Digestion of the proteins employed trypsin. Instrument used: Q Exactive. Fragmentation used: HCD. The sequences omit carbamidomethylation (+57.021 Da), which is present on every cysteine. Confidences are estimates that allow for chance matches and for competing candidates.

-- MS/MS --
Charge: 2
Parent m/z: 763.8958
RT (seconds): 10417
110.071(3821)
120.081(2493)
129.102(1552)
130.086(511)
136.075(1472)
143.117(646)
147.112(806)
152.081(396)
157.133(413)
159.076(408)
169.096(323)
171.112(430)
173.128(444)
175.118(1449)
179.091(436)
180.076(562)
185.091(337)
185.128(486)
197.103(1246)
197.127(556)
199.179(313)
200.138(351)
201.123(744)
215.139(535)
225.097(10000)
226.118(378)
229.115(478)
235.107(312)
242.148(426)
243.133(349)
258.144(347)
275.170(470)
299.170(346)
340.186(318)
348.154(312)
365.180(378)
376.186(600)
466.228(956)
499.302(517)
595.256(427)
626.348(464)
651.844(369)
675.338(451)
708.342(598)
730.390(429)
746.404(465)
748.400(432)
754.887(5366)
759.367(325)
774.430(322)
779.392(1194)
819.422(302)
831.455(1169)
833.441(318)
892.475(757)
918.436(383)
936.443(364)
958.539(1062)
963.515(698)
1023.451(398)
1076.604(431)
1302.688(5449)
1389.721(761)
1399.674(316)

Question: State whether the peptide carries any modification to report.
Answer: Yes - dioxidation on W12.

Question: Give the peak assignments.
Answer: H immonium 110.07, y1-18 129.10, y1-17 130.09, y1 147.11, int(LA-28) 157.13, int(SP) 185.09, int(LA) 185.13, a2 197.10, int(EL-28) 215.14, b2 225.10, int(EL) 243.13, int(PEL) 340.19, y2-17 348.15, y2 365.18, y3 466.23, y11(2+) 651.84, b7-18 730.39, b7 748.40, precursor-18(2+) 754.89, y6 779.39, b8 819.42, y7 892.48, y8 963.52, y9 1076.60, y11 1302.69, y12 1389.72

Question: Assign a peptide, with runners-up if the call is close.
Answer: HSPELAIALETW(+31.99)K - highly likely

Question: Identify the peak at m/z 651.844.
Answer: m/z 651.844 = y11(2+); the last 11 residues (PELAIALETWK), charge 2+.

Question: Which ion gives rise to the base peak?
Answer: The peak at m/z 225.097 comes from b2, that is, the first 2 residues (HS), charge 1+.

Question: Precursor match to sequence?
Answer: From the calculated m/z, 763.8961, an error of -0.4 ppm follows.